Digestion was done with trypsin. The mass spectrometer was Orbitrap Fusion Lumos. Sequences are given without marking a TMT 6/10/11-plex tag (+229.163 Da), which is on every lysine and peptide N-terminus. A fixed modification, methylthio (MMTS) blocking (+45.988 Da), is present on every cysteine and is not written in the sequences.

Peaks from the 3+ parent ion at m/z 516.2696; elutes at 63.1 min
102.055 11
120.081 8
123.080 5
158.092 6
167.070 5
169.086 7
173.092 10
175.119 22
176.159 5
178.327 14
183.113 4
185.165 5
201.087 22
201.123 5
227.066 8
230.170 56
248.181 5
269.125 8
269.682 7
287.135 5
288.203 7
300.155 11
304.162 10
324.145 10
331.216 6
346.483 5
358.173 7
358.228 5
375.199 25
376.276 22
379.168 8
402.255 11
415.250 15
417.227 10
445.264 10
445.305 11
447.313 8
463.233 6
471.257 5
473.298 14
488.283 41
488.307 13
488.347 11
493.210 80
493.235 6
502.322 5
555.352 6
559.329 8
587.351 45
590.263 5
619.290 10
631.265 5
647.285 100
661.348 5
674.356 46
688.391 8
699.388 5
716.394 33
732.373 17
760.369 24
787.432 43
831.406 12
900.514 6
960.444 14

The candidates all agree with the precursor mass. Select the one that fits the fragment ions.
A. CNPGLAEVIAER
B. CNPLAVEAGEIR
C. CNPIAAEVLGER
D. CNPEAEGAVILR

Answer: A, CNPGLAEVIAER. b and y ions with a match: 15 for A, 6 for B, 5 for C and 5 for D.

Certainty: 0.99
Fragment annotation:
| m/z | ion |
|---|---|
| 102.055 | E immonium |
| 158.092 | y1-NH3+ |
| 173.092 | AE-CO internal |
| 175.119 | y1+ |
| 201.087 | AE internal |
| 230.170 | whole tag |
| 269.125 | NPG internal |
| 287.135 | y2-NH3+ |
| 300.155 | AEV internal |
| 304.162 | y2+ |
| 358.173 | y3-NH3+ |
| 375.199 | y3+ |
| 379.168 | b1+ |
| 471.257 | y4-NH3+ |
| 488.283 | y4+ |
| 493.210 | b2+ |
| 587.351 | y5+ |
| 590.263 | b3+ |
| 619.290 | a4+ |
| 647.285 | b4+ |
| 716.394 | y6+ |
| 732.373 | a5+ |
| 760.369 | b5+ |
| 787.432 | y7+ |
| 831.406 | b6+ |
| 900.514 | y8+ |
| 960.444 | b7+ |